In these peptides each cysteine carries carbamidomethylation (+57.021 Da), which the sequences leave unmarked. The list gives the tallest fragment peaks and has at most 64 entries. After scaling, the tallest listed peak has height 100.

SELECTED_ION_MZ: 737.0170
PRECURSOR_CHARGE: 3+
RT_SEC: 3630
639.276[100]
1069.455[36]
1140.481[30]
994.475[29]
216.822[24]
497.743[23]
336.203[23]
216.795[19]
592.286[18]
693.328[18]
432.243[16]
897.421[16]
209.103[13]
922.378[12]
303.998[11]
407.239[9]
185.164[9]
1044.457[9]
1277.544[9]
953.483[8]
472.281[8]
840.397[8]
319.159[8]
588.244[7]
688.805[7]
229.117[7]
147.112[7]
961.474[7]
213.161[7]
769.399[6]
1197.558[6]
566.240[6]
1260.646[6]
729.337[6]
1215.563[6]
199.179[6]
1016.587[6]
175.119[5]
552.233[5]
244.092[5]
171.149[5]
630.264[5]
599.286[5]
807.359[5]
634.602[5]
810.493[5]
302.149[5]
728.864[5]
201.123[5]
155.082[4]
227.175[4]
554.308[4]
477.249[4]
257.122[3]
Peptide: IDQEIHTYNTPGFTGCLSR (confidence 90%)
Formula: C95H145N27O32S; Error: +1.0 ppm; Cleavages seen: 7 of 18; Taxon: Bos taurus; Neutral mass: 2208.029 Da; Stretches of unproven order: I1-D2, Q3-T10, G15-S18
Identified fragments:
y9: 994.475
y9^2+: 497.743
y5: 592.286
y6: 693.328
y8: 897.421
y7: 840.397
b2: 229.117
b10-H2O: 1197.558
b10: 1215.563
y1: 175.119
b10-H2O^2+: 599.286
int(PGF): 302.149
a2: 201.123

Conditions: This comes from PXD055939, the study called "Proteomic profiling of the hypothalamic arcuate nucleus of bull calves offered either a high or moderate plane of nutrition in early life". The sample comes from Bos taurus. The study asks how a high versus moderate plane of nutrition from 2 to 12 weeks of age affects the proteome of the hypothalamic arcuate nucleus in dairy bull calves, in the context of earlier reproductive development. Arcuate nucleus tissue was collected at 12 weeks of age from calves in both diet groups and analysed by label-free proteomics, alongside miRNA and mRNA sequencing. Sample details: material: hypothalamic arcuate nucleus. Digested with trypsin. Fragmentation was carried out by HCD, with Q Exactive HF as the instrument.